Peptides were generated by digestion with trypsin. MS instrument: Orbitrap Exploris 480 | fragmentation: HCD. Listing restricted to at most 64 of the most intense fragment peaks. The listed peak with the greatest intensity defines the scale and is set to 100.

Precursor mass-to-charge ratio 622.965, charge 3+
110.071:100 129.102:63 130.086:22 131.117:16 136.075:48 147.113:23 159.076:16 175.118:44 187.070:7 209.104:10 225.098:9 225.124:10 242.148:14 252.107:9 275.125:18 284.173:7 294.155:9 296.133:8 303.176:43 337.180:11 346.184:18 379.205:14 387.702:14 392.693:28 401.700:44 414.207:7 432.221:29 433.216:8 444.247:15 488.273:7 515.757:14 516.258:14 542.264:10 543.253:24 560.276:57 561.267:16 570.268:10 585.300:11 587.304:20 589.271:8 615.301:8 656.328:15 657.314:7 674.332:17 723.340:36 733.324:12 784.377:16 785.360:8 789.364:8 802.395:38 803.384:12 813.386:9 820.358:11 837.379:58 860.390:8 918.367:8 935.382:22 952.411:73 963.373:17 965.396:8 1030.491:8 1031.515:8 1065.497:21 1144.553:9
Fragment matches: 175.118: y1 +R, 303.176: y2 +Q, 432.221: y3 +E, 560.276: y4 +Q, 723.340: y5 +Y, 837.379: y6 +N, 952.411: y7 +D, 1065.497: y8 +I, 813.386: y13^2+, 242.148: b2 +IQ, 379.205: b3 +H, 516.258: b4 +H, 587.304: b5 +A, 294.155: b5^2+, 674.332: b6 +S, 802.395: b7 +Q, 401.700: b7^2+, 1030.491: b9 +ID, 515.757: b9^2+, 1144.553: b10 +N, 414.207: y3-H2O, 542.264: y4-H2O, 543.253: y4-NH3, 820.358: y6-NH3, 935.382: y7-NH3, 225.124: b2-NH3, 570.268: b5-NH3, 656.328: b6-H2O, 657.314: b6-NH3, 784.377: b7-H2O, 785.360: b7-NH3, 392.693: b7-H2O^2+, 488.273: a4, 159.076: internal AS, 209.104: internal HA, 275.125: internal HH, 296.133: internal HAS, 110.071: H immonium, 136.075: Y immonium
Putative peptide: IQHHASQIDNYQEQR - high
PTMs: none
Monoisotopic mass: 1865.8769 Da
Backbone bonds with an ion: 13 of 14
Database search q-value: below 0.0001
Precursor neutral mass: 1865.873 Da
Stretches of unproven order: I1-Q2